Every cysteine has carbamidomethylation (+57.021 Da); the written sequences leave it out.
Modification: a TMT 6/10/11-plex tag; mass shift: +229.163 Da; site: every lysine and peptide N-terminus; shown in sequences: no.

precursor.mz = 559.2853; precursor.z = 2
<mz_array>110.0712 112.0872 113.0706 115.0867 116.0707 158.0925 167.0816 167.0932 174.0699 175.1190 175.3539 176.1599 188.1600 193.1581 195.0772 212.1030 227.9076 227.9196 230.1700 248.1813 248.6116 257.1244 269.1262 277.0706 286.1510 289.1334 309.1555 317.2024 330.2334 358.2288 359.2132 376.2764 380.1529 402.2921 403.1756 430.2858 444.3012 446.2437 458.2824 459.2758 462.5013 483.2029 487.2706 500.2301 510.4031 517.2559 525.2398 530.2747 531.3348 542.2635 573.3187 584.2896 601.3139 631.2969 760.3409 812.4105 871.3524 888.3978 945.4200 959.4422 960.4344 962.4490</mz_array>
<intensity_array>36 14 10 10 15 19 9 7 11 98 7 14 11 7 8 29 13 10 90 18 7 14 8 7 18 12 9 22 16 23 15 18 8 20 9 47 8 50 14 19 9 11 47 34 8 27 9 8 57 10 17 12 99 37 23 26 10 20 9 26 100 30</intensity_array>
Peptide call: QENPNMR
Chance of being right: 0.98
Modifications: only the fixed ones; Elemental formula: C42[13C]4H77N14[15N]O15S; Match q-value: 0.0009; Precursor neutral mass: 1116.556 Da
Fragment annotation: 601.3139 (b3); 175.1190 (y1); 230.1700 (whole tag); 487.2706 (b2); 631.2969 (y5); 500.2301 (y4-NH3); 517.2559 (y4); 812.4105 (b5); 358.2288 (b1); 760.3409 (y6); 158.0925 (y1-NH3); 459.2758 (a2); 573.3187 (a3); 330.2334 (a1); 112.0872 (immonium R-NH3); 289.1334 (y2-NH3); 584.2896 (b3-NH3); 403.1756 (y3-NH3)

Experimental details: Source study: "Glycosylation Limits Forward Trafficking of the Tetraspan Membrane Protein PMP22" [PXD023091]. Organism of origin: Homo sapiens. Conditions of this sample: strain: HEK293; material: cell lysate; treatment: anti-myc co-immunoprecipitation (PMP22 bait); extract: anti-myc immunoprecipitate; method: TMT 6-plex, MudPIT LC-MS/MS. The digestion used trypsin. Ions fragmented via HCD.